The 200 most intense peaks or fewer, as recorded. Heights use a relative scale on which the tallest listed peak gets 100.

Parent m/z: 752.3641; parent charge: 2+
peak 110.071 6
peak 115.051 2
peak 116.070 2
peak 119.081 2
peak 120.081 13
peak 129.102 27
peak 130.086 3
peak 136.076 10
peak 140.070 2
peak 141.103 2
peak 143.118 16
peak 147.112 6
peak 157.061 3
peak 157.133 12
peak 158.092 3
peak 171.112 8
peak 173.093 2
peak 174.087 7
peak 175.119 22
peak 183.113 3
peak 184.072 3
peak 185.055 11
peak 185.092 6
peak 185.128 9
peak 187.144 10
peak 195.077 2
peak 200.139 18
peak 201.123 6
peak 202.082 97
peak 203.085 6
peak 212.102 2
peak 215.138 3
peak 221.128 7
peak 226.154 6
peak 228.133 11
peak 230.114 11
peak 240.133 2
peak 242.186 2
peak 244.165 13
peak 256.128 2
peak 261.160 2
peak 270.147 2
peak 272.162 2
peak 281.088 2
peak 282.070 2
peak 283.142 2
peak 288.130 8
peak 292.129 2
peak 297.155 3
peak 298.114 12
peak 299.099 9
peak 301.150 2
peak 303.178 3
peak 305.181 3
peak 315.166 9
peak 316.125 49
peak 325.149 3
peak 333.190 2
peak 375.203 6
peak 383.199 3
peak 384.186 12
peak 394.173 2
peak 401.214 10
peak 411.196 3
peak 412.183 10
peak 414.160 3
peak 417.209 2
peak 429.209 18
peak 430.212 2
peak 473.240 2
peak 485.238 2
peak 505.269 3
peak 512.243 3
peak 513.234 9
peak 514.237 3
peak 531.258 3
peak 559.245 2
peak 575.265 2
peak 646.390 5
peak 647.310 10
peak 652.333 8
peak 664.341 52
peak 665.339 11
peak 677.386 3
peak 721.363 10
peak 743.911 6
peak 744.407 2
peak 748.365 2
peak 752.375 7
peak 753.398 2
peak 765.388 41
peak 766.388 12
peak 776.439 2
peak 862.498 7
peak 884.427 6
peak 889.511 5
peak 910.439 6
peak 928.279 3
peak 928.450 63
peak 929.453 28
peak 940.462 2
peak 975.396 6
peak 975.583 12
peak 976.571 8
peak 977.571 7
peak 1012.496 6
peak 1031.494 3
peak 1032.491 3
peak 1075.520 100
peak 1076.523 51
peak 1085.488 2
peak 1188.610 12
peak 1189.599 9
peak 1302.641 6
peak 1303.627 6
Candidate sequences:
1. NSNIFYTPTYQR: 0.99
Modified residues: none
Monoisotopic mass: 1502.7154 Da
Mass error: -1.2 ppm
Intensity explained: 67%
Bond coverage: 8 of 11
What each peak is: 175.119 y1, 303.178 y2, 664.341 y5, 765.388 y6, 383.199 y6++, 928.450 y7, 1075.520 y8, 1188.610 y9, 1302.641 y10, 202.082 b2, 316.125 b3, 429.209 b4, 158.092 y1-NH3, 647.310 y5-NH3, 748.365 y6-NH3, 910.439 y7-H2O, 184.072 b2-H2O, 185.055 b2-NH3, 298.114 b3-H2O, 299.099 b3-NH3, 411.196 b4-H2O, 412.183 b4-NH3, 559.245 b5-NH3, 174.087 a2, 288.130 a3, 401.214 a4, 200.139 NI-CO internal, 228.133 NI internal, 261.160 IF internal, 292.129 YQ internal, 297.155 SNI-H2O internal, 315.166 SNI internal, 375.203 NIF internal, 120.081 F immonium, 136.076 Y immonium, 203.085 b2 M+1, 430.212 b4 M+1, 665.339 y5 M+1, 766.388 y6 M+1, 929.453 y7 M+1, 1076.523 y8 M+1

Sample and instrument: Sample species: Salmonella enterica subsp. enterica serovar Cerro. Experimental condition: strain: Cerro 87; material: cell lysate pull-down; medium: LB; treatment: PT-modified DNA probe B12 pull-down. The protease used was trypsin. Spectra from Q Exactive.